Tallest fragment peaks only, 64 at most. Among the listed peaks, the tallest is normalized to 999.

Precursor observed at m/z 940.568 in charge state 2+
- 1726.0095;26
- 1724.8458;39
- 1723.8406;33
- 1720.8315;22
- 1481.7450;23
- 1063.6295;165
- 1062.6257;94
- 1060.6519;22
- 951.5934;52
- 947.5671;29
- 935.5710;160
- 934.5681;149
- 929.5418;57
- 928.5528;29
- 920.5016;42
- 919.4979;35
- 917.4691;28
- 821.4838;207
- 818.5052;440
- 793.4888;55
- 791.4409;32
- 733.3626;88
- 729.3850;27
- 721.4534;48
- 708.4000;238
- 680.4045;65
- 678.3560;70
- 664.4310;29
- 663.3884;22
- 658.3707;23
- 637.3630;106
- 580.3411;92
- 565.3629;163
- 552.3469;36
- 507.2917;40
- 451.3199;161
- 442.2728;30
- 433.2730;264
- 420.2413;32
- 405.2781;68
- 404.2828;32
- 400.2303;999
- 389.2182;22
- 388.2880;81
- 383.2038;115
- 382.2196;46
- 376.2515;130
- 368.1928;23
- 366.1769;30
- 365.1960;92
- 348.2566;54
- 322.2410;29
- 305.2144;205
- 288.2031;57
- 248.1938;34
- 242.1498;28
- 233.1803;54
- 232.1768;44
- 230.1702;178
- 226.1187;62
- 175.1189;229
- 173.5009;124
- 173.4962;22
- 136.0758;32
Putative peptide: [+304.2071]-QFGALLQPGVNK[+304.2071]
Confidence in the match: 99%
Mods: a TMTpro tag on the N-terminus and a TMTpro tag on K12 | Elemental formula: C74[13C]14H144N18[15N]4O22 | Explained intensity: 45% | Backbone bonds with an ion: 11 of 11 | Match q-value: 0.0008 | Source protein: Potassium/sodium hyperpolarization-activated cyclic nucleotide-gated channel 2 (Hcn2, Q9JKA9) | Protein positions: 139-150 | Species: Rattus norvegicus
Peak annotations: 242.1498 int. GAL, 305.2144 cleaved tag, 368.1928 int. PGVN, 389.2182 int. FGAL, 405.2781 a_1, 433.2730 b_1, 451.3199 y_1, 552.3469 a_2, 565.3629 y_2, 580.3411 b_2, 637.3630 b_3, 664.4310 y_3, 680.4045 a_4, 708.4000 b_4, 721.4534 y_4, 793.4888 a_5, 818.5052 y_5, 821.4838 b_5, 929.5418 y_6-NH3, 934.5681 b_6, 935.5710 b_6 M+1, 1062.6257 b_7
Apparently also in the isolation window: [+304.2071]-AMGNLQIDFADPQR [z=2] - 175.1189 y_1, 400.2303 y_3, 507.2917 b_2, 678.3560 b_4, 733.3626 y_6, 791.4409 b_5, 919.4979 b_6

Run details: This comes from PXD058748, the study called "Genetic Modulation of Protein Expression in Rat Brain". Sample origin: Rattus norvegicus. Sample details: material: whole brain. Proteins were proteolysed with trypsin. For these measurements the instrument was Orbitrap Fusion and fragmentation was done by HCD.